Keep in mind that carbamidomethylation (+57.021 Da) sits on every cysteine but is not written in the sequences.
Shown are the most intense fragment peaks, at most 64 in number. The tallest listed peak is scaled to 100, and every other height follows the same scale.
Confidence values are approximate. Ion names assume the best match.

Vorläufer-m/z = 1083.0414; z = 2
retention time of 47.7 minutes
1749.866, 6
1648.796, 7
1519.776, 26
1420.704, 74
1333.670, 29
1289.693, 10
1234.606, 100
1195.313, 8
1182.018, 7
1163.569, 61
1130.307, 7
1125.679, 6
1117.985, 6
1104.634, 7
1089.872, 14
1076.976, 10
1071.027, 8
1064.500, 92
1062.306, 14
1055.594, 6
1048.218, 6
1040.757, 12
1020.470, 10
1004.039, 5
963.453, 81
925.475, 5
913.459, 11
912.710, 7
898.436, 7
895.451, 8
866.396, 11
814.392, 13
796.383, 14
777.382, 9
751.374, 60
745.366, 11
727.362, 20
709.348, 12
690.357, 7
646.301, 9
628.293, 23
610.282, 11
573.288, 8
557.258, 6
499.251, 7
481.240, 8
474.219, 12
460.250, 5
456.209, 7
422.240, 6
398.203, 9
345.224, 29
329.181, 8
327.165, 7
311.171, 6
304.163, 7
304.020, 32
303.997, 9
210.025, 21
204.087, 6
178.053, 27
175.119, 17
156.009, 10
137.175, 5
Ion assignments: y(1) +R = 175.119, y(3) +AV = 345.224, y(4) +D = 460.250, y(7) +GYA = 751.374, y(8) +D = 866.396, y(9) +P = 963.453, y(10) +T = 1064.500, y(11) +V = 1163.569, y(12) +A = 1234.606, y(13) +V = 1333.670, y(14) +S = 1420.704, y(15) +V = 1519.776, y(17) +TE = 1749.866, b(4) = 329.181, b(7) +STE = 646.301, b(8) +V = 745.366, y(11)-H2O 2+ = 573.288, b(4)-H2O = 311.171, b(5)-H2O = 398.203, b(6)-H2O = 499.251, b(7)-H2O = 628.293, b(8)-H2O = 727.362, b(9)-H2O = 814.392, b(10)-H2O = 913.459
Candidate: ATVGSTEVSVAVTPDGYADAVR, 0.99
Precursor mass error: +1.6 ppm; Share of listed intensity explained: 65%; Backbone bonds with an ion: 14 of 21; Stretches of unproven order: A1-G4, T6-E7, G16-A18, A20-V21

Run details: Derived from Homo sapiens. The sample: material: oocyte (single cell); time: metaphase II; treatment: in vitro maturation. Protease used: trypsin. Peptides were fragmented with HCD and the spectra were recorded on Q Exactive HF.